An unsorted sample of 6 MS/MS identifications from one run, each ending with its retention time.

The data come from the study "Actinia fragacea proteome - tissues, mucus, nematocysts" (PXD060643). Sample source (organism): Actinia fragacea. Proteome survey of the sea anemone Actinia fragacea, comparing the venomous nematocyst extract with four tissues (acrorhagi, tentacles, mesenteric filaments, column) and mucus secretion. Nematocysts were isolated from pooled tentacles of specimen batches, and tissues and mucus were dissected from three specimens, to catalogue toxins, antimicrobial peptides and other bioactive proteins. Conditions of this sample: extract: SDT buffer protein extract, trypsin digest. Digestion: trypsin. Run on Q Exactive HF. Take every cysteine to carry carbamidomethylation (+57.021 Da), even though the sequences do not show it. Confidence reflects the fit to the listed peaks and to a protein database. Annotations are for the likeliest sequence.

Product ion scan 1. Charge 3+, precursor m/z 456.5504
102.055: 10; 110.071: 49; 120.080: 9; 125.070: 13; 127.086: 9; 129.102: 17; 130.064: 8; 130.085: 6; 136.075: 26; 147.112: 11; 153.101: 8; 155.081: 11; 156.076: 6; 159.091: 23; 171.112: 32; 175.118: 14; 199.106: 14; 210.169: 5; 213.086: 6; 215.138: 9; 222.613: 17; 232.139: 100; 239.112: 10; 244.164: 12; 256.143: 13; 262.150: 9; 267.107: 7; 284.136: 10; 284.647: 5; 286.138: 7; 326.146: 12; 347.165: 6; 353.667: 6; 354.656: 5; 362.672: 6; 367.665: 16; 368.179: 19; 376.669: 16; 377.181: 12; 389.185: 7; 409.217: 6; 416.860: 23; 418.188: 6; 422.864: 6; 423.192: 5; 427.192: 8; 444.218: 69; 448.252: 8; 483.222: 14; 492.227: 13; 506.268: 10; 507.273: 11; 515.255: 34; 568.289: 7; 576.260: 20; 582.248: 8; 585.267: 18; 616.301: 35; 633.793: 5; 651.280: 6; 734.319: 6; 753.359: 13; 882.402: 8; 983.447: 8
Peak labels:
- y1, 175.118
- y2, 232.139
- y3, 347.165
- y4, 444.218
- y4++, 222.613
- y5, 515.255
- y6, 616.301
- y7, 753.359
- y7++, 377.181
- y8, 882.402
- y9, 983.447
- y9++, 492.227
- y10++, 585.267
- y11++, 633.793
- y11+++, 422.864
- b2, 199.106
- b6++, 376.669
- b7++, 427.192
- y7-H2O++, 368.179
- y9-H2O++, 483.222
- y10-H2O++, 576.260
- b6-H2O, 734.319
- b6-H2O++, 367.665
- b7-H2O++, 418.188
- a2, 171.112
- PD internal, 213.086
- HT internal, 239.112
- PW-CO internal, 256.143
- EH internal, 267.107
- PW internal, 284.136
- PWTEH internal, 651.280
- imm E, 102.055
- imm H, 110.071
- imm W, 159.091
Top candidate: TPWTEHTAPDGR
Conf.: confident, 99%
Retention time: 18.8 min

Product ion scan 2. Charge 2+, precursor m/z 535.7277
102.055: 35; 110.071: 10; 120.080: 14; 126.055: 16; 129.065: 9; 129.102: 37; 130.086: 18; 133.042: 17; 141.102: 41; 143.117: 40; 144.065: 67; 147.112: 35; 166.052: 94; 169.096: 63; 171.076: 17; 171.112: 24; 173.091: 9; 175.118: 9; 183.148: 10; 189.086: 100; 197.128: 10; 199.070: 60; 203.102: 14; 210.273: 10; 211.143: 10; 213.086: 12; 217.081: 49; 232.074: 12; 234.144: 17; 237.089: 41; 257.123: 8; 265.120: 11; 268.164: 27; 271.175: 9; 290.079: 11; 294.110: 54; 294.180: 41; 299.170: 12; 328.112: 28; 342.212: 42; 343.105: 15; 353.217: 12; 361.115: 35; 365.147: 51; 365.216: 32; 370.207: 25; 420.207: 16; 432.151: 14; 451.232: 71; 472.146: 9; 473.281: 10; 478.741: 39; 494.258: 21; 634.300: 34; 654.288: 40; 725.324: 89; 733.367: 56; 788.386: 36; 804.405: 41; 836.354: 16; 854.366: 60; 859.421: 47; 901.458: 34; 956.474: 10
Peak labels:
- y1, 147.112
- y2, 294.180
- y3, 365.216
- y4, 494.258
- y5, 654.288
- y6, 725.324
- y7, 854.366
- b2, 217.081
- y1-H2O, 129.102
- y1-NH3, 130.086
- y7-H2O, 836.354
- b2-H2O, 199.070
- b3-H2O, 328.112
- a2, 189.086
- EAC-H2O internal, 343.105
- EAC internal, 361.115
- ACEA internal, 432.151
- imm E, 102.055
- imm F, 120.080
- imm C(cam), 133.042
Top candidate: DTEACEAFK
Conf.: confident, 99%
Retention time: 20.8 min

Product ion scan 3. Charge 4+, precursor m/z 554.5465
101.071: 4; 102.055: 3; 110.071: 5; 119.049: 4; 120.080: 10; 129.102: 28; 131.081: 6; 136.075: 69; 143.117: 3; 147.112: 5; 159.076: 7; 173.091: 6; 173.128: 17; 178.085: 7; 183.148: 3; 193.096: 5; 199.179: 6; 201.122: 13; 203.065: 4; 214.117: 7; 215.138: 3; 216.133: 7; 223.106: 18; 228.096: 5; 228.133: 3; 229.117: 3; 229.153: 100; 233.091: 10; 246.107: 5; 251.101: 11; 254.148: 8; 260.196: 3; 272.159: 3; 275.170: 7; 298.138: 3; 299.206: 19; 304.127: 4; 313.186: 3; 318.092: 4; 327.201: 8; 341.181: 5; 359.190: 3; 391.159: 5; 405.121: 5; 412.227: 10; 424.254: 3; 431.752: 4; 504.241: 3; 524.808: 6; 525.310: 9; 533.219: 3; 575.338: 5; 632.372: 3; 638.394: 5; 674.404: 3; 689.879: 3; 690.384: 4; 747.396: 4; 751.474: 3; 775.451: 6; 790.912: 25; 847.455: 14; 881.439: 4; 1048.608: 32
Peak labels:
- y1, 147.112
- y3, 275.170
- y4, 412.227
- y5, 525.310
- y6, 638.394
- y7, 751.474
- y10, 1048.608
- y10++, 524.808
- y12++, 632.372
- y13++, 689.879
- y14++, 747.396
- y15++, 790.912
- y16++, 847.455
- b2, 251.101
- y1-H2O, 129.102
- y2-NH3, 201.122
- b2-H2O, 233.091
- b3-H2O, 304.127
- b4-H2O, 391.159
- b5-H2O, 504.241
- a2, 223.106
- SA-CO internal, 131.081
- SA internal, 159.076
- SD internal, 203.065
- SK internal, 216.133
- SAS-H2O internal, 228.096
- SAS internal, 246.107
- ASI-H2O internal, 254.148
- ASI internal, 272.159
- PAE internal, 298.138
- SKP internal, 313.186
- SDD internal, 318.092
- SASI internal, 359.190
- SDDS internal, 405.121
- imm E, 102.055
- imm H, 110.071
- imm Y, 136.075
- y13++ isotope, 690.384
Top candidate: YSASIISDDSKPAELLLHGAK
Conf.: confident, 99%
Retention time: 50.5 min

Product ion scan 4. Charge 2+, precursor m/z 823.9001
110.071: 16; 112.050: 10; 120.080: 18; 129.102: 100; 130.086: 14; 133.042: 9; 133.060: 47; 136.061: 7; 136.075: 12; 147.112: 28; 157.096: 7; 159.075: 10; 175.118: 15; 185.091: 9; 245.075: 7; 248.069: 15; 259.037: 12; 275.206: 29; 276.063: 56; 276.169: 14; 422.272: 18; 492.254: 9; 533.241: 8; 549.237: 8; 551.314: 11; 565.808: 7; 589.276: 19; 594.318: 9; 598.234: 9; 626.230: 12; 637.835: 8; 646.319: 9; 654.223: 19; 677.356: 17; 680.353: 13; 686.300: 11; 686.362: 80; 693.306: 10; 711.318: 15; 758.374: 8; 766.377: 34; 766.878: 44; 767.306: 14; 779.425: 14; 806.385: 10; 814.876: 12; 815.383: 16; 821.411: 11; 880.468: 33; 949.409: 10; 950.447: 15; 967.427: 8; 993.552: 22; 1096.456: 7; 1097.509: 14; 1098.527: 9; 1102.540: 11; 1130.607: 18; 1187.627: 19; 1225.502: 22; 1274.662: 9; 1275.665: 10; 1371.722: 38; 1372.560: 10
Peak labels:
- y1, 147.112
- y2, 275.206
- y3, 422.272
- y4, 551.314
- y5, 680.353
- y6, 779.425
- y7, 880.468
- y8, 993.552
- y9, 1130.607
- y9++, 565.808
- y10, 1187.627
- y10++, 594.318
- y11, 1274.662
- y11++, 637.835
- y12, 1371.722
- y12++, 686.362
- y13++, 766.377
- b2, 276.063
- b6, 654.223
- b7, 767.306
- b9, 967.427
- b10, 1096.456
- b11, 1225.502
- b12, 1372.560
- y1-H2O, 129.102
- y1-NH3, 130.086
- y12-H2O++, 677.356
- b9-H2O, 949.409
- a2, 248.069
- a6, 626.230
- p-H2O++, 814.876
- p-NH3++, 815.383
- PS-CO internal, 157.096
- PS internal, 185.091
- FK internal, 276.169
- PSGHL internal, 492.254
- imm H, 110.071
- imm F, 120.080
- imm C(cam), 133.042
- y13++ isotope, 766.878
- y11 isotope, 1275.665
Top candidate: DCPSGHLTVEEFKK
Conf.: confident, 99%
Retention time: 25.0 min

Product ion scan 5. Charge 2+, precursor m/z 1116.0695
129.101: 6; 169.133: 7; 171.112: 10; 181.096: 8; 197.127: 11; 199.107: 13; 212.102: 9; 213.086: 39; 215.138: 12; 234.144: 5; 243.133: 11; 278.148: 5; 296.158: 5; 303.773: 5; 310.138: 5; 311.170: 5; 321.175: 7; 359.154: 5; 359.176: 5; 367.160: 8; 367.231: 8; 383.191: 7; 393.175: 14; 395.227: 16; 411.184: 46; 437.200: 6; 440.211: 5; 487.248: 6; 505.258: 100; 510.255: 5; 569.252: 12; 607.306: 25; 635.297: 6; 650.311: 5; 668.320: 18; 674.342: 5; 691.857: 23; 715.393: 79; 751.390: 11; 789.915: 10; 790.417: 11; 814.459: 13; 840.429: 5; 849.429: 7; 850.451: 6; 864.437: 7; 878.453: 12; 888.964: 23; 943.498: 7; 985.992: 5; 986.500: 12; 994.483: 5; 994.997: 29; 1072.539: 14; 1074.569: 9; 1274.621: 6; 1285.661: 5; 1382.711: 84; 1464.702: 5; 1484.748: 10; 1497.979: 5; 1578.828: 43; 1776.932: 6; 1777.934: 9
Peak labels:
- y2, 234.144
- y3, 321.175
- y5, 505.258
- y7, 715.393
- y8, 814.459
- y9, 943.498
- y10, 1072.539
- y12, 1285.661
- y13, 1382.711
- y13++, 691.857
- y15, 1578.828
- y15++, 789.915
- y16++, 840.429
- y17, 1776.932
- y17++, 888.964
- y19++, 994.997
- b2, 243.133
- b8, 849.429
- y1-H2O, 129.101
- y5-H2O, 487.248
- y19-H2O++, 985.992
- y19-NH3++, 986.500
- b4-H2O, 437.200
- b6-H2O, 635.297
- a2, 215.138
- PV-CO internal, 169.133
- PT-CO internal, 171.112
- PT-H2O internal, 181.096
- PV internal, 197.127
- PT internal, 199.107
- PN internal, 212.102
- PD internal, 213.086
- PTP-H2O internal, 278.148
- PTP internal, 296.158
- PDP internal, 310.138
- VPN internal, 311.170
- PSSS internal, 359.154
- PTPV internal, 395.227
- PDPT internal, 411.184
- PNVE internal, 440.211
- PNVEE internal, 569.252
- PDPTPV internal, 607.306
- PNVEEV internal, 668.320
- y15++ isotope, 790.417
- y17 isotope, 1777.934
Top candidate: ELPDPTPVPNVEEVPIPSSSK
Conf.: probable, 90%
Retention time: 60.2 min

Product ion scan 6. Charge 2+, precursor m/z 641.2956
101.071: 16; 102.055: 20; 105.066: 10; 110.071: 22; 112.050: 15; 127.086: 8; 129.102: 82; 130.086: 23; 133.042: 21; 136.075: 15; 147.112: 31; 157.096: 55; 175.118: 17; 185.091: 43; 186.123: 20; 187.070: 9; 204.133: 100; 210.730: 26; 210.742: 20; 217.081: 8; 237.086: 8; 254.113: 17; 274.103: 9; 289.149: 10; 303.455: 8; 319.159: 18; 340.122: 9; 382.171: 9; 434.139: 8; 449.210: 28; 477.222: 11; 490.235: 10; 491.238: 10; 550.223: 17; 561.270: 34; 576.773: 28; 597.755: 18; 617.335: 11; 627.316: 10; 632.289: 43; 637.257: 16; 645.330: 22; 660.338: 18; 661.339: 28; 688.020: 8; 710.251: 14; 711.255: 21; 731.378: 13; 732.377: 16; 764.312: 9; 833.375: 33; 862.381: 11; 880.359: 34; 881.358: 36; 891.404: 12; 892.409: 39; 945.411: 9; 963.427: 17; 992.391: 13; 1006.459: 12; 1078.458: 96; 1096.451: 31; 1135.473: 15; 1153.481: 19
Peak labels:
- y1, 147.112
- y2, 204.133
- y3, 319.159
- y5, 477.222
- y6, 637.257
- y8, 833.375
- y10++, 576.773
- b3, 449.210
- b5, 645.330
- b7, 862.381
- b8, 963.427
- b9, 1078.458
- b10, 1135.473
- y1-H2O, 129.102
- y1-NH3, 130.086
- y2-H2O, 186.123
- b5-H2O, 627.316
- b8-H2O, 945.411
- a1, 102.055
- a5, 617.335
- p-H2O++, 632.289
- GTD internal, 274.103
- imm C(cam), 133.042
- imm Y, 136.075
Top candidate: EYRPVCGTDGK
Conf.: confident, 99%
Retention time: 11.8 min